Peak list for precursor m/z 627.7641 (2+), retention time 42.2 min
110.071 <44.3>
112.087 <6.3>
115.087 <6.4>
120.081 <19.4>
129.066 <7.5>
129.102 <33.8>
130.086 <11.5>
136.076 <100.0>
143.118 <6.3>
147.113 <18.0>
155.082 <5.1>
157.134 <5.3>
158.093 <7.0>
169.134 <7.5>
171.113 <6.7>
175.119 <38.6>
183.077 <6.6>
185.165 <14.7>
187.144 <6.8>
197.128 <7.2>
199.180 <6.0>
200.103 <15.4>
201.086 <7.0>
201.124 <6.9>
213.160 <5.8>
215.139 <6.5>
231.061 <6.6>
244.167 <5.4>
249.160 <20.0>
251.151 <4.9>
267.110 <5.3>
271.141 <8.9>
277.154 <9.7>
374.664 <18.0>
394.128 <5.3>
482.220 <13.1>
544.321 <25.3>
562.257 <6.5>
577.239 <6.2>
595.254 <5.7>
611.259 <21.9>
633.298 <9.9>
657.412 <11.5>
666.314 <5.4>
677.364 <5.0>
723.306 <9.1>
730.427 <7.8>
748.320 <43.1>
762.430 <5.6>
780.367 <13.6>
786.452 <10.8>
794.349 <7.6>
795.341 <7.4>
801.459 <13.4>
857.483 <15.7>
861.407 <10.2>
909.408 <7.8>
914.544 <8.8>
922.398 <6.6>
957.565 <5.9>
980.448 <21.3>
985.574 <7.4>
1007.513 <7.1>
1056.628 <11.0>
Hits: {"DDYIHEFC[+57.0215]R": "99%"}
Modified residues: carbamidomethylation on C8; Formula: C54H75N15O18S; Theoretical neutral mass: 1253.5135 Da; Precursor mass error: +0.1 ppm; Explained intensity: 41%; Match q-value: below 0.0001; Stretches of unproven order: F7-C8
Identified fragments:
immonium H	110.07
immonium R-NH3	112.09
immonium F	120.08
immonium Y	136.08
y1-NH3	158.09
y1	175.12
b2	231.06
y5++	374.66
b3	394.13
y3	482.22
y4	611.26
y5	748.32
y6	861.41
Probably co-isolated: EQHEAQAQVAELGAQLR/3 at m/z 626.65, with y5 544.32, b6 723.31, y7 786.45, b7 794.35, y8 857.48, b8 922.40

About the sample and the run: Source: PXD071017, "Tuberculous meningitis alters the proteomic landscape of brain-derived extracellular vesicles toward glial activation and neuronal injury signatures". The sample was taken from Oryctolagus cuniculus. The sample: material: brain-derived extracellular vesicles. Enzyme: trypsin. Data acquired on Orbitrap Exploris 240.